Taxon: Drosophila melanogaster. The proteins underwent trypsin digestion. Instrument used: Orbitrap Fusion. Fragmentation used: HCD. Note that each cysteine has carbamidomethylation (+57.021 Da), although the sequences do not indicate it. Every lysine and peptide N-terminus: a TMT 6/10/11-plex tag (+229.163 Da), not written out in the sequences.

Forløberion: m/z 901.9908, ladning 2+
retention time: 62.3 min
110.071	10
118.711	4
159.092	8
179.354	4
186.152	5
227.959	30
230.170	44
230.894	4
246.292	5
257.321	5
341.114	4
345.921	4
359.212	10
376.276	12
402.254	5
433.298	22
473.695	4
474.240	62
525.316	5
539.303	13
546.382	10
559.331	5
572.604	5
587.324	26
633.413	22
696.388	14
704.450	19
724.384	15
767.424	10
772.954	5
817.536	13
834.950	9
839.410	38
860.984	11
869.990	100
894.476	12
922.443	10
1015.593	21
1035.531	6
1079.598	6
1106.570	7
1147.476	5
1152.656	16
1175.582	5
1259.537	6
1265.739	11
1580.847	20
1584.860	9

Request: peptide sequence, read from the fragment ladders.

Given a precursor m/z of 901.9908 and a charge of 2+, the neutral mass equals 1801.967 Da.

y ladder, read from the C-terminal end, beginning with water plus a proton (19.018):
y1 376.276: +357.258 = K(+229.16)
y2 433.298: +57.022 = G
y3 546.382: +113.084 = L/I
y4 633.413: +87.031 = S
y5 704.450: +71.037 = A
y6 817.536: +113.086 = L/I
y8 1079.598: +262.062 = a gap that may be D + M(+15.99), or M + M (this step gives no order)
MH+ exceeds the last y ion by 723.38, corresponding to a gap that this step does not resolve

b-ion ladder, read starting at the N-terminus, from a single proton (1.007):
b1 359.212: +358.205 = E with the terminal +229.16
b2 474.240: +115.028 = D
b3 587.324: +113.084 = L/I
b4 724.384: +137.060 = H
b5 839.410: +115.026 = D

b 839.410 plus y 817.536 differs from the neutral mass plus two protons by 147.04 = M(+15.99)

EDLHDM[+15.9949]LASLGK matches; calculated mass 1801.965 Da. The mass differences alone cannot distinguish L from I.

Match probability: 0.99
Assigned peaks:
869.990 parent-CH4SO(2+)
474.240 b(2)
230.170 intact tag
839.410 b(5)
587.324 b(3)
633.413 y(4)
433.298 y(2)
1015.593 y(8)-CH4SO
704.450 y(5)
1152.656 y(9)-CH4SO
724.384 b(4)
696.388 a(4)
817.536 y(6)
376.276 y(1)
1265.739 y(10)-CH4SO
110.071 immonium H
546.382 y(3)
922.443 b(6)-CH4SO
359.212 b(1)
1106.570 b(8)-CH4SO
1035.531 b(7)-CH4SO
1079.598 y(8)
559.331 a(3)